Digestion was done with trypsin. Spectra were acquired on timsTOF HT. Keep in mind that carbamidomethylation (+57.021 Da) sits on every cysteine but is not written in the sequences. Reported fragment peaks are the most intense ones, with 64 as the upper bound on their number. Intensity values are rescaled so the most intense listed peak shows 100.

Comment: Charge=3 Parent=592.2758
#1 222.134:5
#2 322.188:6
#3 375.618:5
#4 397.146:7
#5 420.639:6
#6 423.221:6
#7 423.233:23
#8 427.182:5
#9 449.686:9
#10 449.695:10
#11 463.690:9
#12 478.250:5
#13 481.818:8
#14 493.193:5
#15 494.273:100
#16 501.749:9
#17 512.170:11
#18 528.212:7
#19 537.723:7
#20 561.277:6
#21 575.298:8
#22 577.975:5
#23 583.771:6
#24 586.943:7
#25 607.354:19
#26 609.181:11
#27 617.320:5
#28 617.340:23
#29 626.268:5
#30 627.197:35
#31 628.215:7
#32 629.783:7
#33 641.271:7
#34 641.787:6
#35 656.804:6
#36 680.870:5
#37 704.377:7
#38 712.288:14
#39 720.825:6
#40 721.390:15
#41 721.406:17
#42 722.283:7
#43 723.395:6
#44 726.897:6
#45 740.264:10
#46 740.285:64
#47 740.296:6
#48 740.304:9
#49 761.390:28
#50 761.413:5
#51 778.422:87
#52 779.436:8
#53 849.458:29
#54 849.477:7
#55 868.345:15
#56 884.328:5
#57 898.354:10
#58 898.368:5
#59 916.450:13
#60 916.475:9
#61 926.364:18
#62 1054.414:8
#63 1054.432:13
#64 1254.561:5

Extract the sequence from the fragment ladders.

Precursor (3+) at m/z 592.2758: neutral mass 1773.806 Da.

From a start of water plus a proton (19.018), the y ions read from the C-terminal end:
y2 322.188: +303.170 = possibly F + R (order not shown)
y3 423.233: +101.045 = T
y4 494.273: +71.040 = A
y5 607.354: +113.081 = L/I
y6 721.406: +114.052 = N
y7 778.422: +57.016 = G
y8 849.458: +71.036 = A
Difference between MH+ and the last y ion: 925.35 = a gap (residues unknown)

b series (read from the N-terminus; start 1.007, a proton):
b 397.146: +396.139 = a gap (residues unknown)
b 512.170: +115.024 = D
b 627.197: +115.027 = D
b 740.285: +113.088 = L/I
b 926.364: +186.079 = W
b 1054.414: +128.050 = possibly Q, or A + G (order not shown)

These singly charged ions give only part of the sequence: <396.139>DDLWAGNLAT<303.170>. L = Leu or Ile.

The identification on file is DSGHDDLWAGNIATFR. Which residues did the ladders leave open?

DSGH accounts for the 396.139 gap (calc. 396.139).
FR accounts for the 303.170 gap (calc. 303.170).
The whole peptide comes to 1773.807 Da, against 1773.806 measured.

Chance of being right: 99%
Interpreted peaks:
mz,ion
322.19,y2
397.15,b4
423.23,y3
463.69,b8(2+)
494.27,y4
512.17,b5
607.35,y5
609.18,b6-H2O
627.20,b6
641.27,b12(2+)
704.38,y6-NH3
712.29,a7
721.41,y6
722.28,b7-H2O
740.29,b7
761.39,y7-NH3
778.42,y7
849.46,y8
898.37,a8
926.36,b8
1054.41,b10